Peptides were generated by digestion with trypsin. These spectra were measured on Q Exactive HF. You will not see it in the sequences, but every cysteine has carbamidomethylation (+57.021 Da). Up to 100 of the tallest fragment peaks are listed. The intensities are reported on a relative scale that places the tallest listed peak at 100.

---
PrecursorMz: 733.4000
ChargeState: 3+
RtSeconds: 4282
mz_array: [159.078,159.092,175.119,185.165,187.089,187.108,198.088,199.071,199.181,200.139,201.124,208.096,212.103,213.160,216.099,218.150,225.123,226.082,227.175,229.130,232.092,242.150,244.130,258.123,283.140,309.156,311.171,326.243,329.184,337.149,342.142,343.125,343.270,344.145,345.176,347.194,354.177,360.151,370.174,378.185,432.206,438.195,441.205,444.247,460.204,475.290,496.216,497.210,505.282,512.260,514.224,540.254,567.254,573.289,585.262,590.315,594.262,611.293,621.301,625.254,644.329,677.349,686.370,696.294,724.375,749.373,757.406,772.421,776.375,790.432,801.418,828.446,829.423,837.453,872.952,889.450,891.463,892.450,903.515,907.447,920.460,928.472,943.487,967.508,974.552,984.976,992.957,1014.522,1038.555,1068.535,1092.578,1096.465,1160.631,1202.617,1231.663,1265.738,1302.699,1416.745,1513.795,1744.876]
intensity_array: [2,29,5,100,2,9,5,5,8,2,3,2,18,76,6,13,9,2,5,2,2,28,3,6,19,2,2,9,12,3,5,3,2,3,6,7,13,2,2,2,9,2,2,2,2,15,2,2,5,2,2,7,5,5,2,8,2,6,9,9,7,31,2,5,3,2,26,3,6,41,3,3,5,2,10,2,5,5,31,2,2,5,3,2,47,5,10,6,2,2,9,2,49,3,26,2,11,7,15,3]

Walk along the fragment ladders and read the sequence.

At charge 3+, a precursor m/z of 733.4000 gives a neutral mass of 2197.178 Da.

y ladder as read from the C-terminus, with water plus a proton (19.018) as the base:
y2 218.150: +199.132 = a gap that could be A + K
y3 347.194: +129.044 = E
y4 475.290: +128.096 = K
y5 590.315: +115.025 = D
y6 677.349: +87.034 = S
y7 790.432: +113.083 = L/I
y8 903.515: +113.083 = L/I
y9 974.552: +71.037 = A
y10 1160.631: +186.079 = W
y11 1231.663: +71.032 = A
y12 1302.699: +71.036 = A
y13 1416.745: +114.046 = N
y14 1513.795: +97.050 = P
y 1744.876: +231.081 = a gap that could be A + C(+57.02)
Whole peptide (MH+) minus the last y ion: 453.31 = a stretch of undetermined residues

From the N-terminus, the b series, with one proton (1.007) as its origin:
b2 213.160: +212.153 = a gap that could be L/I + V
b3 326.243: +113.083 = L/I
b 967.508: +641.265 = a stretch of undetermined residues
b 1038.555: +71.047 = A

Between the cleavages of b 326.243 and y 1744.876, by the precursor mass: 128.07 = Q

Reading, N- to C-terminus: {212.153}LQ{231.081}PNAAWALLSDKE{199.132} (unresolved stretches are given as masses). Any L could be I.

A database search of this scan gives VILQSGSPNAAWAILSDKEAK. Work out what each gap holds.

212.153: VI, 212.152 by calculation
231.081: SGS, 231.086 by calculation
199.132: AK, 199.132 by calculation
Total: 2197.174 Da calculated, 2197.178 Da from the precursor.

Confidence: 99%
Interpreted peaks: 218.150 = y2 +AK; 347.194 = y3 +E; 475.290 = y4 +K; 590.315 = y5 +D; 677.349 = y6 +S; 790.432 = y7 +L; 903.515 = y8 +I; 974.552 = y9 +A; 1160.631 = y10 +W; 1231.663 = y11 +A; 1302.699 = y12 +A; 1416.745 = y13 +N; 1513.795 = y14 +P; 757.406 = y14++; 829.423 = y16++ +GS; 1744.876 = y17 +S; 872.952 = y17++; 213.160 = b2 +VI; 326.243 = b3 +L; 967.508 = b10; 1038.555 = b11 +A; 200.139 = y2-H2O; 201.124 = y2-NH3; 329.184 = y3-H2O; 573.289 = y5-NH3; 772.421 = y7-H2O; 928.472 = y18-NH3++; 185.165 = a2; 198.088 = internal-QS-H2O; 199.181 = internal-IL-CO; 212.103 = internal-PN; 216.099 = internal-QS; 227.175 = internal-IL; 232.092 = internal-SGS; 242.150 = internal-LQ; 244.130 = internal-DK; 258.123 = internal-AW; 283.140 = internal-PNA; 354.177 = internal-PNAA; 360.151 = internal-QSGS; 370.174 = internal-SPNA; 444.247 = internal-LSDK; 460.204 = internal-SDKE; 540.254 = internal-PNAAW; 611.293 = internal-PNAAWA; 159.092 = immonium W